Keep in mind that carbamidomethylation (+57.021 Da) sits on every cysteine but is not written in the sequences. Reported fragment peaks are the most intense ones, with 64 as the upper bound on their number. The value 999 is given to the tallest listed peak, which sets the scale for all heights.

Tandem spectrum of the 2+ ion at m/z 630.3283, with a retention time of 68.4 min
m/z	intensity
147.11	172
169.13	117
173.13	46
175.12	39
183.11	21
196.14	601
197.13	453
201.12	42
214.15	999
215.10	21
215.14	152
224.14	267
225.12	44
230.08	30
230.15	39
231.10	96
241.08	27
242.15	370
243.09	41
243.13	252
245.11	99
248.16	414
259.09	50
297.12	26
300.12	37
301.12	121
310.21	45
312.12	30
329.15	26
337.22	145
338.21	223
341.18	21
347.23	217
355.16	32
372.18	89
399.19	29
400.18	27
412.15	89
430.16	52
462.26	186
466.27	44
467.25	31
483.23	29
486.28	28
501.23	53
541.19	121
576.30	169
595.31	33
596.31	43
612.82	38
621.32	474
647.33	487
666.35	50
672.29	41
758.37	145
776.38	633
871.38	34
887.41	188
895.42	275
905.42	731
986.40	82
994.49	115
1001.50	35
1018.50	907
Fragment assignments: 147.11 [y1 +K]; 248.16 [y2 +T]; 347.23 [y3 +V]; 462.26 [y4 +D]; 576.30 [y5 +N]; 647.33 [y6 +A]; 776.38 [y7 +E]; 905.42 [y8 +E]; 1018.50 [y9 +L]; 242.15 [b2 +QI]; 230.15 [y2-H2O]; 758.37 [y7-H2O]; 887.41 [y8-H2O]; 224.14 [b2-H2O]; 225.12 [b2-NH3]; 337.22 [b3-H2O]; 338.21 [b3-NH3]; 466.27 [b4-H2O]; 467.25 [b4-NH3]; 595.31 [b5-H2O]; 666.35 [b6-H2O]; 895.42 [b8-H2O]; 994.49 [b9-H2O]; 214.15 [a2]; 621.32 [p-H2O 2+]; 173.13 [internal VT-CO]; 183.11 [internal VT-H2O]; 201.12 [internal VT]; 215.10 [internal DV]; 215.14 [internal LE-CO]; 230.08 [internal ND]; 231.10 [internal EE-CO]; 241.08 [internal EE-H2O]; 243.13 [internal LE]; 259.09 [internal EE]; 301.12 [internal AND]; 329.15 [internal NDV]; 372.18 [internal LEE]; 400.18 [internal ANDV]; 430.16 [internal EAND]
First choice: QILEEANDVTK (near certain)
Calculated mass: 1258.6405 Da
Explained intensity: 80%
Protein: ATP synthase subunit b (atpF, Q6MGM3)
Taxon: Bdellovibrio bacteriovorus
Neutral mass: 1258.642 Da
Order taken from the database: Q1-I2

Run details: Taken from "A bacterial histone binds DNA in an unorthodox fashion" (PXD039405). The sample: organism: Bdellovibrio bacteriovorus; material: cells; extract: whole cell extract; method: Q Exactive, HCD, 120 min gradient. Protease used: trypsin. Dissociation method: HCD.